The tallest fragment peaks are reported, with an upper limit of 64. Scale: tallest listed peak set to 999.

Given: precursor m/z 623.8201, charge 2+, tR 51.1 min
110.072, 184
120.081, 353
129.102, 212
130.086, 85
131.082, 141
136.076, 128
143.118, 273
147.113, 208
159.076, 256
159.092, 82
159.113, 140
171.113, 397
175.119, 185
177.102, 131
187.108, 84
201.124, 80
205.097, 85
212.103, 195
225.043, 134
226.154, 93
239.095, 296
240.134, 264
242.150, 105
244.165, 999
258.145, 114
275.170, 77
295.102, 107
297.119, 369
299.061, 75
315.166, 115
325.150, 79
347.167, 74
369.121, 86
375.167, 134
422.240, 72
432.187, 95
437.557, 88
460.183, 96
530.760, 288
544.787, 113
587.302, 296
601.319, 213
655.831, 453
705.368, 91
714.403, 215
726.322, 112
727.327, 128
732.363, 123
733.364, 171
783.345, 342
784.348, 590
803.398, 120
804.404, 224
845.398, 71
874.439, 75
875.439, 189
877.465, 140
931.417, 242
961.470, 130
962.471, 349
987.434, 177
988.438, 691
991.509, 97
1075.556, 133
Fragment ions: y1 +K (147.11) | y2 +P (244.17) | y5 +IED (601.32) | y6 +I (714.40) | y7 +Y (877.47) | y8 +N (991.51) | y9^2 +P (544.79) | b2 +TG (159.08) | y1-18 (129.10) | y1-17 (130.09) | y2-18 (226.15) | a2 (131.08) | int. PNY (375.17) | int. GPNY (432.19) | Y immonium (136.08)
Top candidate: TGPNYIIEDPK
How sure: 99%
Molecular formula: C56H87N13O19 | Precursor mass error: +1.2 ppm | Matched intensity: 25% | Bonds covered: 7 of 10 | Protein match: NAD/FAD-utilizing protein possibly involved in translation (A0A0F7SV64) | Position in protein: 1263-1273 | Organism: Phaffia rhodozyma | Stretches of unproven order: T1-G2, I7-D9
Another precursor seems to contribute: ASVGFGGSC[Carbamidomethyl]FQK, 2+, precursor 622.79. Ions: b3 (258.15) | y2 (275.17) | b4 (315.17) | y3 (422.24) | y6 (726.32) | y7 (783.35) | y9 (987.43)

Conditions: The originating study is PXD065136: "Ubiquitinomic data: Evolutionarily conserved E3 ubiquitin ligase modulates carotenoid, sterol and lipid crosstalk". The sample was prepared from Phaffia rhodozyma. Conditions of this sample: strain: CBS 6938; material: cells; time: 12 h culture; extract: K-ε-GG ubiquitin remnant peptide enrichment. Cleavage enzyme: trypsin. The spectra come from Q Exactive HF-X, and fragmentation was by HCD.